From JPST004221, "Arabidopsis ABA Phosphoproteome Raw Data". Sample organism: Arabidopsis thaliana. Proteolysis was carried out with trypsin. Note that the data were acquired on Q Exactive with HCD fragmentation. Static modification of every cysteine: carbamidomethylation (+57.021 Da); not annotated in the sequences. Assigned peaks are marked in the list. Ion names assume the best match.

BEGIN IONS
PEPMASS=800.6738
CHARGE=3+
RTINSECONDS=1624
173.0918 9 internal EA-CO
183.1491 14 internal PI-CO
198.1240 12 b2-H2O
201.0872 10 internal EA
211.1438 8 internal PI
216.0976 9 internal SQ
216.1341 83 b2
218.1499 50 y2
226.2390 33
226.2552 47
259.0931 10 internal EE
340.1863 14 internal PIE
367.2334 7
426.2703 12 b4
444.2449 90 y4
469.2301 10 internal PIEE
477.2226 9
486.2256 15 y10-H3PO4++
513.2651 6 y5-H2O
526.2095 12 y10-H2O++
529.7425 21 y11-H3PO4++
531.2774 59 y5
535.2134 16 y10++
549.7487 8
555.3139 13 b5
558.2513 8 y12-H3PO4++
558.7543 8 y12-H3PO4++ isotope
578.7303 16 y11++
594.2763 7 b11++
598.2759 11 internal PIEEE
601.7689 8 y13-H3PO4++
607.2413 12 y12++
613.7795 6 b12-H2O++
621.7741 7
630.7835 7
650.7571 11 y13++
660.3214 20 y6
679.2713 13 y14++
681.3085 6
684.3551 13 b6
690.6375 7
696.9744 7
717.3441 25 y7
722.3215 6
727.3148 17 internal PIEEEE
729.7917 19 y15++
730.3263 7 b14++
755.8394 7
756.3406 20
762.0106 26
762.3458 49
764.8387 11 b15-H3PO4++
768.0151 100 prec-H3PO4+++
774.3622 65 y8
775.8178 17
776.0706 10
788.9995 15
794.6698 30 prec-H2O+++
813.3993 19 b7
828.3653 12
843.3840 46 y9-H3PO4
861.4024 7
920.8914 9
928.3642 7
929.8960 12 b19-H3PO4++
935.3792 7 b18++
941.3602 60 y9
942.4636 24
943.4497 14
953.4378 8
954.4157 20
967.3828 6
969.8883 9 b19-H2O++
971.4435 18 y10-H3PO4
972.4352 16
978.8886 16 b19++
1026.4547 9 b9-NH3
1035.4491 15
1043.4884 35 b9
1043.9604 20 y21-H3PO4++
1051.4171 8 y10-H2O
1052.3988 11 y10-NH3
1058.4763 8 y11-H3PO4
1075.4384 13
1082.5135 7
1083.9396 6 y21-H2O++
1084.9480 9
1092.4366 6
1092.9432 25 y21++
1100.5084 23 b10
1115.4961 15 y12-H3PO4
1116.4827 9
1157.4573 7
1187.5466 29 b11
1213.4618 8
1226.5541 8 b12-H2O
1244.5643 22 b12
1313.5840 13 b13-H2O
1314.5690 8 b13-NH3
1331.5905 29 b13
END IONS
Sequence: SKPIEEEETGSGSQS[+79.9663]GGESPEAK
P(correct): 0.99
Elemental formula: C93H151N26O46P | Monoisotopic mass: 2399.0013 Da | Precursor error: -0.7 ppm | Explained intensity: 73% | Precursor neutral mass: 2399.000 Da | Residues whose order the peaks leave open: S1-K2, P3-I4, P20-E21, A22-K23